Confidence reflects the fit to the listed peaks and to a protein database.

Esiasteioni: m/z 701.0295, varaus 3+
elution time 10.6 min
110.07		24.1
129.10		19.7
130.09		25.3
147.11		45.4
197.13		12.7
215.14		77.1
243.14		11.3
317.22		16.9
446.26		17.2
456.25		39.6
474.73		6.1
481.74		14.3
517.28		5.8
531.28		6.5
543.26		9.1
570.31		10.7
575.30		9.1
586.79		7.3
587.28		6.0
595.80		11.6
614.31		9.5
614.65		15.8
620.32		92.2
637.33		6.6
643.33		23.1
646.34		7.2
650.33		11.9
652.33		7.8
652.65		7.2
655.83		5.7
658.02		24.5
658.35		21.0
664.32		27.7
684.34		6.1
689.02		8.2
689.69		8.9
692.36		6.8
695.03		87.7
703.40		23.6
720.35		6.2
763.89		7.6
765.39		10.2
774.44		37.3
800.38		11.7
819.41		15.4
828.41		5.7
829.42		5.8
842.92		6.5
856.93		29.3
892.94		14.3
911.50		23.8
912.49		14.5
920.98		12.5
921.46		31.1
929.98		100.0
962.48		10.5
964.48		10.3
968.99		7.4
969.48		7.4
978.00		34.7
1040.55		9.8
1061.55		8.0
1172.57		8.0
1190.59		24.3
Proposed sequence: ELPARHEEVEHAKEEGIK
Confidence in the match: 99%
Formula: C90H145N27O31
Cleavages seen: 10 of 17
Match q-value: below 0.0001
Precursor neutral mass: 2100.067 Da
Fragment assignments: y1 (147.11); y3 (317.22); y4 (446.26); y5 (575.30); y6 (703.40); y7 (774.44); y8 (911.50); y8++ (456.25); y9 (1040.55); y10++ (570.31); y16++ (929.98); y16+++ (620.32); b2 (243.14); b8 (962.48); b8++ (481.74); b9 (1061.55); b9++ (531.28); b10 (1190.59); b10++ (595.80); b11++ (664.32); b13++ (763.89); b14++ (828.41); b15++ (892.94); b17++ (978.00); y1-H2O (129.10); y1-NH3 (130.09); y16-H2O++ (920.98); b10-H2O (1172.57); b10-H2O++ (586.79); b10-NH3++ (587.28); b14-H2O++ (819.41); b17-H2O++ (968.99); b17-NH3++ (969.48); a2 (215.14); precursor-H2O+++ (695.03); internal PARHEE (720.35); imm(H) (110.07)

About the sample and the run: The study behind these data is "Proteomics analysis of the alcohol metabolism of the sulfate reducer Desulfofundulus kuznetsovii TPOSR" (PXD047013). Sampled organism(s): Desulfofundulus sp. TPOSR. Digestion protease: trypsin. Spectra were acquired by HCD fragmentation; the instrument was Orbitrap Exploris 480.